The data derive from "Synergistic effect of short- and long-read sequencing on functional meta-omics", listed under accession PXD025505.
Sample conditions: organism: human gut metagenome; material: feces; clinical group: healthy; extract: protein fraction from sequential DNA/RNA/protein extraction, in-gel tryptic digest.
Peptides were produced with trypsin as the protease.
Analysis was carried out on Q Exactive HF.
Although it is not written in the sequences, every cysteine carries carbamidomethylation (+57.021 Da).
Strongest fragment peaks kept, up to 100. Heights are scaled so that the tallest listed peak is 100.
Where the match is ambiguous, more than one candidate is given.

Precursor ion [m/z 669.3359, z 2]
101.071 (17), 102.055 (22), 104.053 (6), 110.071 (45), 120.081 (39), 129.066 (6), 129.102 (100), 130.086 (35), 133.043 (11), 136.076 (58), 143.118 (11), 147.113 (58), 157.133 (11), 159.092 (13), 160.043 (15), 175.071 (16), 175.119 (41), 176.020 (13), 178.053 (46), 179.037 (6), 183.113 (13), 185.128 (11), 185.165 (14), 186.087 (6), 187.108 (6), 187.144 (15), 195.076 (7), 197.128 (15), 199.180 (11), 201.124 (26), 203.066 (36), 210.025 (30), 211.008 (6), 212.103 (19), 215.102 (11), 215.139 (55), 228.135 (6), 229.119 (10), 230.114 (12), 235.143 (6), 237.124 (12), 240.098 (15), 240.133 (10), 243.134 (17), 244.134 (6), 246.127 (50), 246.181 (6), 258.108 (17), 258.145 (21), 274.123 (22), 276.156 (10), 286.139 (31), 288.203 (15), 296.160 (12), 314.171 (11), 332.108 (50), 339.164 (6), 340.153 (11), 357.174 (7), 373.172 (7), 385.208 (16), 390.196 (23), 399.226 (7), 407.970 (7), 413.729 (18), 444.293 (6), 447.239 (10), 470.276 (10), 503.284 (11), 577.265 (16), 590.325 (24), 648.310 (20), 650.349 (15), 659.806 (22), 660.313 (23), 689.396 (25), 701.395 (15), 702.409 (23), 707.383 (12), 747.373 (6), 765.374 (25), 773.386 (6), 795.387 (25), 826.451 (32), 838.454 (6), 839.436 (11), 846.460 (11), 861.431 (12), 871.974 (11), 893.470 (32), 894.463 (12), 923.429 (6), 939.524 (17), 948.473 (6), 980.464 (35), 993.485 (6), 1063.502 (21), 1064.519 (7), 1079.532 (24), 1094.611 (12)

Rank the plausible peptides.
SDEIKDFINEK, near certain

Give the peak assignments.
imm. E = 102.055 | imm. F = 120.081 | y1-H2O = 129.102 | y1-NH3 = 130.086 | y1 = 147.113 | a2 = 175.071 | b2 = 203.066 | y2-H2O = 258.145 | y2 = 276.156 | b3 = 332.108 | int(INE-H2O) = 339.164 | int(INE) = 357.174 | y3-NH3 = 373.172 | y3 = 390.196 | y7²⁺ = 447.239 | y4 = 503.284 | y5 = 650.349 | y6-H2O = 747.373 | y6 = 765.374 | y7 = 893.470 | b8 = 948.473

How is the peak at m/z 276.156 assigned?
The m/z 276.156 peak is y2, meaning the last 2 residues (EK), charge 1+.